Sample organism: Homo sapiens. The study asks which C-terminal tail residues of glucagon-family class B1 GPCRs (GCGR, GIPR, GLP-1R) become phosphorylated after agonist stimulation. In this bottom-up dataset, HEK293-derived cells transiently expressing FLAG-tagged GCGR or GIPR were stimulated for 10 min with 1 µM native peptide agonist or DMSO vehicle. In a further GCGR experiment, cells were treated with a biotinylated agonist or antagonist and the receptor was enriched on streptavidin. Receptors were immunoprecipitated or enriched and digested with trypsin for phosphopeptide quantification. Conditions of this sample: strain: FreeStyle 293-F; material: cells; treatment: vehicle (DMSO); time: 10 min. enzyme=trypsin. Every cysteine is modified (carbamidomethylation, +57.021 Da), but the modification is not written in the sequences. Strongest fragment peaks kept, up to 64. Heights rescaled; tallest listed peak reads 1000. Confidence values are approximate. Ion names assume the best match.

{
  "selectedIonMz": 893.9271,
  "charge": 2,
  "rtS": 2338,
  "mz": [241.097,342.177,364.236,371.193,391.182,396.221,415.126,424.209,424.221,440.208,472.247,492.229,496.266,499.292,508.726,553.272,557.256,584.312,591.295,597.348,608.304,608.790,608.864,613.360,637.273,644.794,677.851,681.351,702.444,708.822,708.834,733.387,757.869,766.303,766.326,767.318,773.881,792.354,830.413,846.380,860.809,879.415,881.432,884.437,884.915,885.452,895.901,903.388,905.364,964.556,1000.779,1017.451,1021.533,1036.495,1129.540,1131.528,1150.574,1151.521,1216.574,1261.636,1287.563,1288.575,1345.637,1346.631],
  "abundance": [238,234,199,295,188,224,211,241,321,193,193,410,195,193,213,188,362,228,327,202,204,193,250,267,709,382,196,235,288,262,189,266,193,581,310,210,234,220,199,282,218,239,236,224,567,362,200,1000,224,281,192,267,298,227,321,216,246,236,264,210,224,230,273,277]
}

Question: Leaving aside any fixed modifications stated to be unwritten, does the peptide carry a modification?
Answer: No, nothing to report.

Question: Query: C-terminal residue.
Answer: It is arginine (R).

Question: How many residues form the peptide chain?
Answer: Peptide length = 16 residues.

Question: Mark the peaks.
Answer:
- y6, 637.273
- y10, 1129.540
- y11 +S, 1216.574
- y11²⁺, 608.790
- y13²⁺ +AE, 708.834
- b3 +EQL, 371.193
- b9, 1021.533
- b10 +E, 1150.574
- b4-H2O, 424.221
- precursor-H2O²⁺, 884.915
- int(ILH), 364.236

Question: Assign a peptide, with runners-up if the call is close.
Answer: EQLAESILHEGSTGCR
Match probability: 0.99

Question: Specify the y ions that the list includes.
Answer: y6, y10, y11 and y13.

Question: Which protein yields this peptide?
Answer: Exportin-6 (XPO6, Q96QU8), residues 872 to 887.